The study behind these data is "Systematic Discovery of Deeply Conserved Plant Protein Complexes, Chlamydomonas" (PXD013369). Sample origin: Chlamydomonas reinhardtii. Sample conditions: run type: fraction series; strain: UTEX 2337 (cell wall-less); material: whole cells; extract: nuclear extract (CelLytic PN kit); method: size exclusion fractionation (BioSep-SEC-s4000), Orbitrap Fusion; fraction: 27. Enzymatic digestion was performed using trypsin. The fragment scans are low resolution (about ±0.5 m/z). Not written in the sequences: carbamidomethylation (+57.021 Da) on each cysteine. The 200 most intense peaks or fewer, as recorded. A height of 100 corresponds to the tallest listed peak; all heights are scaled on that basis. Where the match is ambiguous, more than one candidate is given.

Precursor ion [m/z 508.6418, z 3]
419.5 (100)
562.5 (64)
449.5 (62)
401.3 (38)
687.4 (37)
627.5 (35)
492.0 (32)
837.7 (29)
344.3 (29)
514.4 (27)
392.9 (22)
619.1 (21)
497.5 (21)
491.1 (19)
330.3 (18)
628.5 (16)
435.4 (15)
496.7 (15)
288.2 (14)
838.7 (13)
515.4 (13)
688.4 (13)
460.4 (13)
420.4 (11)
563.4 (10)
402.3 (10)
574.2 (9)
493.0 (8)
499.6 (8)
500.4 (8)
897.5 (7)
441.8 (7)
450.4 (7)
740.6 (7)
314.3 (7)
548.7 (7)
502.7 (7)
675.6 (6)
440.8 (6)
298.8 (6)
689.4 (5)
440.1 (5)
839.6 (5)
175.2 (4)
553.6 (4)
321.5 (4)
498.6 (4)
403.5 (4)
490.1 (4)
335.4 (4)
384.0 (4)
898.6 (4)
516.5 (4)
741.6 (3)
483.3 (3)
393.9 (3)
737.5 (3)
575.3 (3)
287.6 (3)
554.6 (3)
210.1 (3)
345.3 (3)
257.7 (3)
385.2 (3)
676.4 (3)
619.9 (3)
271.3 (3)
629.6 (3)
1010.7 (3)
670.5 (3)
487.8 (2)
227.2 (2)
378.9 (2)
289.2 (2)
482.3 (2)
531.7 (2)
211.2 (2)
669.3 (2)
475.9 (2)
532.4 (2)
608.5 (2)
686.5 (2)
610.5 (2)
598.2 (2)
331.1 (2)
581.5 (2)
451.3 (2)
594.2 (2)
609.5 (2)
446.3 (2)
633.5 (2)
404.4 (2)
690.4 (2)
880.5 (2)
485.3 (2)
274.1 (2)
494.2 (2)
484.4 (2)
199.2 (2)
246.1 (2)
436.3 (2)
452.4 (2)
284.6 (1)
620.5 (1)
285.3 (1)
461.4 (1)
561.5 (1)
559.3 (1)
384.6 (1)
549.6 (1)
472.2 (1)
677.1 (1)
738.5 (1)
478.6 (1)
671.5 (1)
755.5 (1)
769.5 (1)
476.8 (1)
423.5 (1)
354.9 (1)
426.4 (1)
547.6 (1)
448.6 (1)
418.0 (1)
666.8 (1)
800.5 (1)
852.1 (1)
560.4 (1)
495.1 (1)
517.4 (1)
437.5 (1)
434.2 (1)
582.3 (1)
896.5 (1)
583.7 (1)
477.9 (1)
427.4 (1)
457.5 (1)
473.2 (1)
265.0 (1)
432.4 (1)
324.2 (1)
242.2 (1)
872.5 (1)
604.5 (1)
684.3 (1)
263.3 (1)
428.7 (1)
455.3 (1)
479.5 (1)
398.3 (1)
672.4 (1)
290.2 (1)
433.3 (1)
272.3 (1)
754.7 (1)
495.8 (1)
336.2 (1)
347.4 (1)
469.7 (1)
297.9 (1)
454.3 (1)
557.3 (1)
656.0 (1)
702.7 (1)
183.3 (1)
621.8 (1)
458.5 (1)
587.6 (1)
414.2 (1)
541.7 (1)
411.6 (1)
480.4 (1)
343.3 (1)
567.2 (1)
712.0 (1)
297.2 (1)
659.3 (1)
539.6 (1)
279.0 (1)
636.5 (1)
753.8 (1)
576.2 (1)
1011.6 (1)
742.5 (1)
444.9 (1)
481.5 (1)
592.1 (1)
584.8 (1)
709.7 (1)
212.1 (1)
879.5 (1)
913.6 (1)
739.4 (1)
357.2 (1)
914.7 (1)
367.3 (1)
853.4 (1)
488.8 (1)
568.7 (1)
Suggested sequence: QRECLPLLLILR, 99%
Modified residues: only the fixed ones
Calculated monoisotopic mass: 1522.9018 Da
Precursor error: +1.2 ppm
Cleavages seen: 8 of 11
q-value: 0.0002
Protein match: 40S ribosomal protein S4 (CHLRE_06g308250v5, A8IMP6)
Location: 38-49
Measured neutral mass: 1522.904 Da
Peaks accounted for: 175.2 y(1)+ | 288.2 y(2)+ | 401.3 y(3)+ | 514.4 y(4)+ | 627.5 y(5)+ | 740.6 y(6)+ | 837.7 y(7)+ | 419.5 y(7)++ | 475.9 y(8)++ | 574.2 b(4)+ | 687.4 b(5)+ | 344.3 b(5)++ | 392.9 b(6)++ | 897.5 b(7)+ | 449.5 b(7)++ | 1010.7 b(8)+ | 562.5 b(9)++ | 619.1 b(10)++ | 669.3 b(5)-H2O+ | 402.3 y(3)+ iso1 | 575.3 b(4)+ iso1 | 628.5 y(5)+ iso1 | 688.4 b(5)+ iso1 | 741.6 y(6)+ iso1 | 838.7 y(7)+ iso1 | 898.6 b(7)+ iso1 | 1011.6 b(8)+ iso1